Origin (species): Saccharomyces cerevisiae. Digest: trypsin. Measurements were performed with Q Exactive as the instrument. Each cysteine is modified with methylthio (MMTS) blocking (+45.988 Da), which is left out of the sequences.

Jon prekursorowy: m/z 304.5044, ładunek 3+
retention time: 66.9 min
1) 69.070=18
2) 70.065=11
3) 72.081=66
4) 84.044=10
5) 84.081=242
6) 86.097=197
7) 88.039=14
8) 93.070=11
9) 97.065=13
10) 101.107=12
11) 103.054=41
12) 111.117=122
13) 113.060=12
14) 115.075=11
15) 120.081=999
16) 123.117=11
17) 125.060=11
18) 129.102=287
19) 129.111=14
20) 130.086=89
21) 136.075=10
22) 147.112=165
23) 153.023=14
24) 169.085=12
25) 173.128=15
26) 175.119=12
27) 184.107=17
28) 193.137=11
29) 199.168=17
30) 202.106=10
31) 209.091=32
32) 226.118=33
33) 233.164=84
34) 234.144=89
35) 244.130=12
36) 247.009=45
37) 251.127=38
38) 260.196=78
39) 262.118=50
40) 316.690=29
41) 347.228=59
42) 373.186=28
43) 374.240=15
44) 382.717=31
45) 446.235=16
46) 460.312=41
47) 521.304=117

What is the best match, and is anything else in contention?
FDKFNLK
Estimated confidence: 0.99

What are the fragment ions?
imm K-NH3 84.081
imm L/I 86.097
imm D 88.039
imm K 101.107
imm F 120.081
y1-H2O 129.102
y1-NH3 130.086
y1 147.112
int(DK) 244.130
y2 260.196
int(FN) 262.118
y5-NH3 2+ 316.690
b3-H2O 373.186
y3 374.240
y6 2+ 382.717
y4 521.304

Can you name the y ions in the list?
y1, y2, y3, y4 and y6.